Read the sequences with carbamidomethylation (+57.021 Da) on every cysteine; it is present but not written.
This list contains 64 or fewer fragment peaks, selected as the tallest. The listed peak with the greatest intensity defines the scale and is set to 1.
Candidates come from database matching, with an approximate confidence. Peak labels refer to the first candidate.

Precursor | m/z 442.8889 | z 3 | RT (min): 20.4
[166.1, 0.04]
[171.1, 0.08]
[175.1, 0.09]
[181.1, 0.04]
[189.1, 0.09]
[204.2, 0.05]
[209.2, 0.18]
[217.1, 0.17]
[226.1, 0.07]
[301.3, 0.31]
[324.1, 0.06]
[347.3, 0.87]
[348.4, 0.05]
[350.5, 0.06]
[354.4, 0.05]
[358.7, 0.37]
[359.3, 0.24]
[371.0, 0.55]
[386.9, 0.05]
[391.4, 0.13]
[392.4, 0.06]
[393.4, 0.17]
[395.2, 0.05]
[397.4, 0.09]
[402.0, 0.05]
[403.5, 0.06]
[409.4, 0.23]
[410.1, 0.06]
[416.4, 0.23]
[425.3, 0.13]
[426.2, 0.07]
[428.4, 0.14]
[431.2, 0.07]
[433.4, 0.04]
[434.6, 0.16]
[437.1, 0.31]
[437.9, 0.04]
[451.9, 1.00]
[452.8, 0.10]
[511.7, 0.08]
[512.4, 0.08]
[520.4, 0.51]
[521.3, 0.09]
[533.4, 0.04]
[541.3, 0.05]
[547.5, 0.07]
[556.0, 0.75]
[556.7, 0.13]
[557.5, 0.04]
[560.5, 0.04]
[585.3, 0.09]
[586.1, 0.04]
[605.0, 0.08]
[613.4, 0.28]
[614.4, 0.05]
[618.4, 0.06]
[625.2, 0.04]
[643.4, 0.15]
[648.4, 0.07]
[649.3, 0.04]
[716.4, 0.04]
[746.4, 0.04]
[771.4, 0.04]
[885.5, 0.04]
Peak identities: y1 +R (175.1) | y6 (716.4) | y6^2 (358.7) | y7^2 +D (416.4) | y8^2 +A (451.9) | y9^2 +H (520.4) | y9^3 (347.3) | y10^2 +A (556.0) | y10^3 (371.0) | y11^2 +D (613.4) | y11^3 (409.4) | b2 +TD (217.1) | b4 +AH (425.3) | y3-NH3 (428.4) | y4-NH3 (541.3) | a2 (189.1) | prec-H2O^3 (437.1)
Rank 1: TDAHADSAINRR
ID confidence: 99%
Intensity explained: 61% | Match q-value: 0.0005 | Measured neutral mass: 1325.645 Da

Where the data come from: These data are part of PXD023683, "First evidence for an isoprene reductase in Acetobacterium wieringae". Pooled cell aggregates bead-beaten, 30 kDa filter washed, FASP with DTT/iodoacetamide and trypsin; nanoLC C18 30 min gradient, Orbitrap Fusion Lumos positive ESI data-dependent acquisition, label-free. Conditions of this sample: organism: enrichment culture (Acetobacterium wieringae and Comamonas sp.); material: cells; medium: H2/bicarbonate minimal medium; treatment: isoprene; time: 10 days. Protease used: trypsin. Spectra were recorded on Orbitrap Fusion Lumos using HCD fragmentation. Fragment m/z values are accurate only to about 0.5.